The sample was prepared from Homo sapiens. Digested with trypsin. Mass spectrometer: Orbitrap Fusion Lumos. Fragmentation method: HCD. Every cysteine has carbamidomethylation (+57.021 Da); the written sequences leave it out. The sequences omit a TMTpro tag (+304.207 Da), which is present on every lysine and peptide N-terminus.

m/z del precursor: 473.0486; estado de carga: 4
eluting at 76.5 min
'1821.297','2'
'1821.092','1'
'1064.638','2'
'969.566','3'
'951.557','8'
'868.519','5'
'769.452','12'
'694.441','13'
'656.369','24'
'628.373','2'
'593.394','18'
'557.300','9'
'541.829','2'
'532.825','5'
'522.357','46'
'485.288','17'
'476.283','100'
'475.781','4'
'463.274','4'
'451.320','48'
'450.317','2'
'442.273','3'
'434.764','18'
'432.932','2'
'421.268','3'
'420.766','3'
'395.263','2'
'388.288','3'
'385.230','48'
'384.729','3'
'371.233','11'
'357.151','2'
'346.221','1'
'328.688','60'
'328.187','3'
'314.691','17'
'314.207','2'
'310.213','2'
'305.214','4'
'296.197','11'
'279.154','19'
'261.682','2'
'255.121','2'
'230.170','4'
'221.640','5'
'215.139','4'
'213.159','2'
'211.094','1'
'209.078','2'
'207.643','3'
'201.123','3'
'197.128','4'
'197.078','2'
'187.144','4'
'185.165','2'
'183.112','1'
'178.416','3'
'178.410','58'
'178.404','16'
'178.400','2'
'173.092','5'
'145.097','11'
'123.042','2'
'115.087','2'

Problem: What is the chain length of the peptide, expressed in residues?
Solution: Length: 12 residues.

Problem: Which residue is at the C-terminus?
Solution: K, that is, lysine.

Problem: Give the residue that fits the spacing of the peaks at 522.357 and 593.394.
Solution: The spacing of 71.037 matches alanine (A), whose residue mass is 71.037.

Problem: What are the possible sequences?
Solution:
  HDVIVTIITAAK: 99%

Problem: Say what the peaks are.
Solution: TA-CO internal at 145.097; TA internal at 173.092; VT-H2O internal at 183.112; VI-CO internal at 185.165; TI-CO internal at 187.144; TI-H2O internal at 197.128; VT internal at 201.123; VI internal at 213.159; TI internal at 215.139; b1(2+) at 221.640; y2(2+) at 261.682; b2(2+) at 279.154; IVT-H2O internal at 296.197; cleaved tag at 305.214; IVT internal at 314.207; DVI internal at 328.187; b3(2+) at 328.688; b4(2+) at 385.230; y5-H2O(2+) at 395.263; b5(2+) at 434.764; b1 at 442.273; y1 at 451.320; b6-H2O(2+) at 476.283; b6(2+) at 485.288; y2 at 522.357; b7-H2O(2+) at 532.825; b7(2+) at 541.829; b2 at 557.300; y3 at 593.394; a3 at 628.373; b3 at 656.369; y4 at 694.441; b4 at 769.452; b5 at 868.519; b6-H2O at 951.557; b6 at 969.566; b7-H2O at 1064.638

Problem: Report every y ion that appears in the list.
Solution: y1, y2, y3 and y4.